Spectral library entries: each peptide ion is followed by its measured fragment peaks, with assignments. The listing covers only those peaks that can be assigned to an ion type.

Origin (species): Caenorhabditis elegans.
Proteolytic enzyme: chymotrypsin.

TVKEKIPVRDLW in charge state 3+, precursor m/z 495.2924
159.092[6] [immonium W] 169.133[10] [internal PV-CO] 173.129[48] [a2] 197.129[4] [internal PV] 201.124[12] [b2]
205.098[6] [y1] 240.135[13] [internal KE-H2O] 258.145[6] [internal KE] 329.218[3] [b3] 341.220[3] [b6-H2O 2+]
350.224[4] [b6 2+] 371.230[5] [internal EKI] 386.241[12] [internal KEK] 440.252[3] [b4-H2O] 458.263[8] [b4]
468.257[7] [internal PVRD] 499.325[10] [internal KEKI] 581.342[10] [internal PVRDL] 586.360[5] [b5] 589.311[5] [y4]
681.431[3] [b6-H2O] 688.380[16] [y5] 785.432[100] [y6] 898.517[7] [y7] 1026.607[4] [y8]
1155.652[4] [y9] 1166.691[2] [b10] 1283.750[5] [y10]
Assignment confidence: near certain

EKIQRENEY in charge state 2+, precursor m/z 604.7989
136.076[26] [immonium Y] 182.081[22] [y1] 240.134[77] [b2-H2O] 258.145[14] [b2] 293.114[21] [y2-H2O]
353.221[14] [b3-H2O] 371.229[14] [b3] 441.233[10] [b7-NH3 2+] 505.259[11] [b8-H2O 2+] 540.281[25] [y8 2+]
595.792[16] [parent-H2O 2+] 710.314[24] [y5] 821.343[12] [y6-NH3] 838.370[78] [y6] 880.469[17] [b7-H2O]
951.455[100] [y7] 1027.514[11] [b8]
Assignment confidence: near certain

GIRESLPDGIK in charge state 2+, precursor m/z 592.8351
129.102[23] [y1-H2O] 130.086[23] [y1-NH3] 143.118[11] [a2] 147.113[41] [y1] 171.113[6] [b2]
185.092[2] [internal PD-CO] 201.123[2] [internal SL] 213.087[9] [internal PD] 260.197[7] [y2] 270.108[13] [internal PDG]
310.188[3] [b3-NH3] 317.218[36] [y3] 327.214[5] [b3] 383.193[3] [internal LPDG] 428.260[2] [a4]
432.245[3] [y4] 434.730[2] [b8 2+] 456.257[2] [b4] 511.288[2] [y5-H2O] 515.294[2] [a5]
526.263[2] [b5-NH3] 529.299[16] [y5] 543.290[8] [b5] 628.378[25] [a6] 638.362[2] [b6-H2O]
656.373[45] [b6] 729.414[3] [y7] 840.454[2] [y8-H2O] 850.443[3] [b8-H2O] 858.457[4] [y8]
868.453[78] [b8] 897.479[11] [a9] 907.463[3] [b9-H2O] 925.475[100] [b9] 997.532[4] [y9-NH3]
1010.563[49] [a10] 1038.559[19] [b10]
Assignment confidence: near certain

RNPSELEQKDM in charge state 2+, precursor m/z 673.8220
150.059[2] [y1] 215.139[2] [internal EL-CO] 240.098[3] [internal EQ-H2O] 243.134[3] [internal EL] 243.157[2] [a2]
254.125[5] [b2-NH3] 257.161[3] [internal QK] 258.109[4] [internal EQ] 265.085[4] [y2] 271.152[11] [b2]
372.188[5] [internal QKD] 393.181[16] [y3] 455.236[5] [b4] 503.229[4] [y4-H2O] 521.241[3] [y4]
556.284[8] [a5] 567.254[5] [b5-NH3] 584.280[60] [b5] 669.369[14] [a6] 679.352[2] [b6-H2O]
697.364[40] [b6] 798.412[34] [a7] 808.394[3] [b7-H2O] 809.381[6] [b7-NH3] 826.406[100] [b7]
926.470[28] [a8] 936.456[4] [b8-H2O] 954.465[56] [b8] 1082.560[6] [b9] 1179.578[8] [b10-H2O]
1197.589[33] [b10]
Assignment confidence: near certain

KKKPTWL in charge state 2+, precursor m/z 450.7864
132.102[38] [y1] 159.092[100] [immonium W] 240.171[26] [b2-NH3] 257.198[58] [b2] 309.193[9] [internal KPT-H2O]
318.182[63] [y2] 327.203[10] [internal KPT] 367.177[32] [internal PTW-H2O] 368.266[10] [b3-NH3] 376.235[7] [b6-H2O 2+]
385.188[33] [internal PTW] 385.293[27] [b3] 419.230[8] [y3] 441.783[6] [parent-H2O 2+] 455.298[17] [internal KKPT]
498.273[7] [y4-H2O] 513.283[16] [internal KPTW] 516.282[71] [y4] 565.383[15] [b5-H2O] 583.394[19] [b5]
626.368[11] [y5-H2O] 644.378[40] [y5] 741.479[76] [a6] 752.448[48] [b6-NH3] 769.474[30] [b6]
772.473[37] [y6]
Assignment confidence: near certain

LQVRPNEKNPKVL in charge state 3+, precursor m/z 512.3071
225.124[36] [b2-NH3] 231.171[37] [y2] 242.150[64] [b2] 325.224[39] [internal PKV] 340.199[29] [internal KNP]
359.266[12] [y3] 384.236[13] [internal QVR] 439.267[22] [internal NPKV] 456.319[47] [y4] 497.320[20] [b4]
570.362[11] [y5] 708.415[20] [b6] 809.464[19] [a7] 820.441[16] [b7-NH3] 837.459[38] [b7]
965.552[39] [b8] 1051.602[18] [a9] 1061.586[26] [b9-H2O] 1062.572[21] [b9-NH3] 1079.595[100] [b9]
1287.725[11] [b11-NH3] 1304.746[22] [b11] 1375.818[10] [a12] 1385.803[18] [b12-H2O] 1403.815[28] [b12]
1421.825[44] [y12]
Assignment confidence: near certain